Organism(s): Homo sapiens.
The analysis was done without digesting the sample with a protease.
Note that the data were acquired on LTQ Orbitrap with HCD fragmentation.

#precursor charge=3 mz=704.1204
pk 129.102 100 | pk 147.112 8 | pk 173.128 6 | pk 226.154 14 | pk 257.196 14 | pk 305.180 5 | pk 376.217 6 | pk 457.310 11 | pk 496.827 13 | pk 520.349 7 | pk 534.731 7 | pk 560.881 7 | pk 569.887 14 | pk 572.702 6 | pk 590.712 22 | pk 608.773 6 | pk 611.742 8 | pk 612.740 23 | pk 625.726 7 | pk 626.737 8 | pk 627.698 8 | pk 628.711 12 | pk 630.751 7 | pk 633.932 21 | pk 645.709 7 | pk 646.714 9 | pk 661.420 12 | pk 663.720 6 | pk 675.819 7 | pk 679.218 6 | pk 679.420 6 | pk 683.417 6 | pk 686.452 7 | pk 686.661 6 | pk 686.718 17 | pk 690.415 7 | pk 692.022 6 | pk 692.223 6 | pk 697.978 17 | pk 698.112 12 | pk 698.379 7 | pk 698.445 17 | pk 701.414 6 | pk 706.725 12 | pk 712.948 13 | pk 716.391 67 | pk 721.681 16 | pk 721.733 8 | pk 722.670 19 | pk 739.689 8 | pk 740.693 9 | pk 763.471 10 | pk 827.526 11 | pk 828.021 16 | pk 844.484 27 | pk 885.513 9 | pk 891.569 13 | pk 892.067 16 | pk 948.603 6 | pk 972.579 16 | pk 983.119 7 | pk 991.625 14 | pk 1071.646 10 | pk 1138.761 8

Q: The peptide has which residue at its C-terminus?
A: Lysine, symbol K.

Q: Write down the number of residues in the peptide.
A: It has 20 residues.

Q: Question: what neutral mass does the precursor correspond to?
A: From (m/z − 1.00728) × 3 we get 2109.339 Da.

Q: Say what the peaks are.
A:
y1-H2O	129.102
y1	147.112
internal PK	226.154
internal KK	257.196
y3	305.180
y4	376.217
b4	457.310
b9++	520.349
b10-H2O++	560.881
b10++	569.887
b11++	633.932
y19+++	661.420
b6	686.452
b12++	697.978
precursor-H2O+++	698.112
y8-H2O	698.379
precursor-NH3+++	698.445
y14++	712.948
y8	716.391
y15++	763.471
y9	844.484
y17++	891.569
y17++ isotope	892.067
y10	972.579
y19-NH3++	983.119
y19++	991.625
y11	1071.646
b10	1138.761

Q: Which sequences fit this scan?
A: KSIKKTPKKVKKPATAAGTK
Probability correct: 99%
Lower-ranked matches: none in contention